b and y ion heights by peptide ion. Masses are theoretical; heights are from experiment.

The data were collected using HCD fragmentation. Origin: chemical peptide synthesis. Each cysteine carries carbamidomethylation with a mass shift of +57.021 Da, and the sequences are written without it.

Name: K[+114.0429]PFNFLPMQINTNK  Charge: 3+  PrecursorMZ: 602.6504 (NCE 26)
<pre>
147.113		3 [y1]
261.156		3 [y2]
295.169		2 [y5(2+)]
340.198		1 [b2]
362.203		2 [y3]
374.692		6 [b5(2+)]
431.235		3 [b6(2+)]
473.245		66 [y8(2+)]
476.246		9 [y4]
479.761		5 [b7(2+)]
487.266		2 [b3]
529.787		3 [y9(2+)]
545.281		2 [b8(2+)]
589.330		10 [y5]
601.309		13 [b4]
609.310		2 [b9(2+)]
717.389		16 [y6]
733.877		1 [y12(2+)]
748.378		67 [b5]
773.398		2 [b12(2+)]
782.403		2 [y13(2+)]
848.429		11 [y7]
861.462		38 [b6]
945.482		100 [y8]
1089.555		2 [b8]
</pre>

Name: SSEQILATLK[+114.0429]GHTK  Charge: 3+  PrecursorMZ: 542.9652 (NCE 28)
<pre>
147.113		16 [y1]
175.071		50 [b2]
248.160		12 [y2]
304.114		7 [b3]
342.693		5 [y5(2+)]
385.219		6 [y3]
399.235		10 [y6(2+)]
432.173		19 [b4]
442.241		36 [y4]
449.759		27 [y7(2+)]
485.277		52 [y8(2+)]
541.819		86 [y9(2+)]
545.257		15 [b5]
598.362		71 [y10(2+)]
658.341		5 [b6]
662.391		68 [y11(2+)]
684.379		40 [y5]
726.912		100 [y12(2+)]
729.378		6 [b7]
770.428		60 [y13(2+)]
797.463		22 [y6]
830.425		3 [b8]
898.510		38 [y7]
969.548		41 [y8]
1082.632		26 [y9]
1195.716		6 [y10]
</pre>

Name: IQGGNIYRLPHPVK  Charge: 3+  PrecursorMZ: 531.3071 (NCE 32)
<pre>
147.113		12 [y1]
242.150		12 [b2]
246.181		4 [y2]
343.234		45 [y3]
480.293		1 [y4]
561.843		2 [y9(2+)]
577.346		4 [y5]
625.344		2 [b11(2+)]
647.375		4 [y11(2+)]
675.886		100 [y12(2+)]
723.404		2 [b13(2+)]
739.915		50 [y13(2+)]
846.531		2 [y7]
902.484		2 [b8]
</pre>

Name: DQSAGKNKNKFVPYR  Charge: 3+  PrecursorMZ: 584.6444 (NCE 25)
<pre>
175.119		6 [y1]
244.093		37 [b2]
331.125		7 [b3]
402.162		1 [b4]
405.237		6 [y6(2+)]
435.235		24 [y3]
462.259		10 [y7(2+)]
472.233		6 [b9(2+)]
526.306		2 [y8(2+)]
534.303		18 [y4]
536.281		33 [b10(2+)]
583.327		7 [y9(2+)]
609.815		14 [b11(2+)]
647.375		4 [y10(2+)]
659.349		19 [b12(2+)]
675.886		23 [y11(2+)]
681.372		30 [y5]
711.404		25 [y12(2+)]
754.920		100 [y13(2+)]
789.407		4 [b14(2+)]
809.467		4 [y6]
829.416		5 [b8]
923.510		2 [y7]
</pre>

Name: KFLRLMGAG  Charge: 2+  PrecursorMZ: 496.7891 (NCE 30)
<pre>
147.076		9 [y2]
204.098		6 [y3]
276.171		6 [b2]
329.724		1 [b5(2+)]
335.138		4 [y4]
389.255		2 [b3]
395.244		12 [b6(2+)]
423.755		8 [b7(2+)]
448.222		1 [y5]
459.273		32 [b8(2+)]
545.356		4 [b4]
604.324		11 [y6]
658.440		4 [b5]
717.408		60 [y7]
789.480		11 [b6]
846.502		7 [b7]
864.476		100 [y8]
</pre>

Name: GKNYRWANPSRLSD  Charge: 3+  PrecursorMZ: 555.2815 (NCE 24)
<pre>
186.124		18 [b2]
337.677		18 [y6(2+)]
438.727		9 [b7(2+)]
495.749		18 [b8(2+)]
674.347		36 [y6]
682.839		18 [y11(2+)]
739.860		100 [y12(2+)]
</pre>

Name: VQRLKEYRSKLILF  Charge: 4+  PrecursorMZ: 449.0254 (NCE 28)
<pre>
166.086		100 [y1]
279.170		15 [y2]
313.211		2 [b5(2+)]
377.732		7 [b6(2+)]
384.235		1 [b3]
392.254		2 [y3]
430.254		2 [b10(3+)]
467.949		22 [b11(3+)]
497.319		4 [b4]
505.644		93 [b12(3+)]
520.319		6 [y8(2+)]
522.656		6 [y12(3+)]
543.338		71 [b13(3+)]
565.342		31 [y13(3+)]
584.840		2 [y9(2+)]
625.414		2 [b5]
644.878		9 [b10(2+)]
701.420		32 [b11(2+)]
754.457		4 [b6]
757.962		33 [b12(2+)]
</pre>

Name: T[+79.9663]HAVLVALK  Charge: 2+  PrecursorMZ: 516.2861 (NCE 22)
<pre>
147.113		23 [y1]
260.197		6 [y2]
319.080		20 [b2]
331.234		8 [y3]
390.117		8 [b3]
425.779		45 [y8(2+)]
430.302		5 [y4]
489.186		7 [b4]
543.386		16 [y5]
642.455		38 [y6]
713.492		100 [y7]
772.375		9 [b7]
850.551		7 [y8]
885.459		13 [b8]
</pre>

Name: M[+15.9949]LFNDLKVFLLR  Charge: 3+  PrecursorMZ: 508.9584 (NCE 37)
<pre>
175.119		26 [y1]
261.127		7 [b2]
288.203		11 [y2]
388.263		9 [y6(2+)]
401.287		23 [y3]
408.195		5 [b3]
444.805		4 [y7(2+)]
502.319		5 [y8(2+)]
548.355		88 [y4]
559.340		9 [y9(2+)]
632.874		10 [y10(2+)]
637.265		4 [b5]
647.424		100 [y5]
775.519		35 [y6]
888.603		9 [y7]
1003.630		11 [y8]
1117.673		4 [y9]
</pre>

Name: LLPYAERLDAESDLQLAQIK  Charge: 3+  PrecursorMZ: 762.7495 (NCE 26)
<pre>
147.113		2 [y1]
227.175		13 [b2]
260.197		3 [y2]
388.255		3 [y3]
407.263		2 [y7(2+)]
459.293		6 [y4]
572.377		8 [y5]
687.371		100 [b6]
700.435		9 [y6]
813.519		3 [y7]
864.960		2 [y15(2+)]
900.479		11 [y16(2+)]
928.546		3 [y8]
982.010		6 [y17(2+)]
1015.578		4 [y9]
1030.537		68 [y18(2+)]
</pre>

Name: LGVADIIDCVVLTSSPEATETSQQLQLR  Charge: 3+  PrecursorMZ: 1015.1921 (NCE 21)
<pre>
175.119		45 [y1]
288.203		55 [y2]
341.218		5 [b4]
416.262		60 [y3]
456.245		10 [b5]
529.346		40 [y4]
569.329		15 [b6]
602.320		10 [y10(2+)]
657.404		30 [y5]
682.413		25 [b7]
750.886		100 [y13(2+)]
785.463		20 [y6]
794.402		20 [y14(2+)]
797.440		5 [b8]
837.918		10 [y15(2+)]
872.495		40 [y7]
888.442		20 [y16(2+)]
944.984		20 [y17(2+)]
957.471		10 [b9]
973.543		60 [y8]
994.518		10 [y18(2+)]
1056.539		25 [b10]
1102.585		25 [y9]
1155.608		55 [b11]
1203.633		25 [y10]
1268.692		35 [b12]
1274.670		10 [y11]
1369.740		25 [b13]
1500.765		40 [y13]
1543.804		10 [b15]
</pre>

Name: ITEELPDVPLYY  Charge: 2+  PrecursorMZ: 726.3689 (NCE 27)
<pre>
182.081		36 [y1]
215.139		9 [b2]
344.182		5 [b3]
345.145		96 [y2]
458.229		3 [y3]
473.224		55 [b4]
555.281		100 [y4]
586.308		32 [b5]
654.350		7 [y5]
683.361		10 [b6]
798.388		11 [b7]
866.429		44 [y7]
897.456		94 [b8]
979.513		5 [y8]
994.509		13 [b9]
1107.593		46 [b10]
1270.656		7 [b11]
</pre>

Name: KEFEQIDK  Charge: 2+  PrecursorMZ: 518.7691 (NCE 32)
<pre>
147.113		39 [y1]
258.145		11 [b2]
262.140		52 [y2]
331.661		4 [b5(2+)]
375.224		23 [y3]
503.282		17 [y4]
632.325		21 [y5]
662.314		18 [b5]
775.398		13 [b6]
779.393		100 [y6]
890.425		39 [b7]
908.436		96 [y7]
</pre>

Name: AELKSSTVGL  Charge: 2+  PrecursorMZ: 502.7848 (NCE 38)
<pre>
132.102		88 [y1]
189.123		100 [y2]
201.087		42 [b2]
288.192		4 [y3]
314.171		11 [b3]
359.193		2 [b7(2+)]
442.266		6 [b4]
467.266		5 [y9(2+)]
529.298		11 [b5]
691.398		7 [y7]
717.378		10 [b7]
804.483		5 [y8]
816.446		1 [b8]
</pre>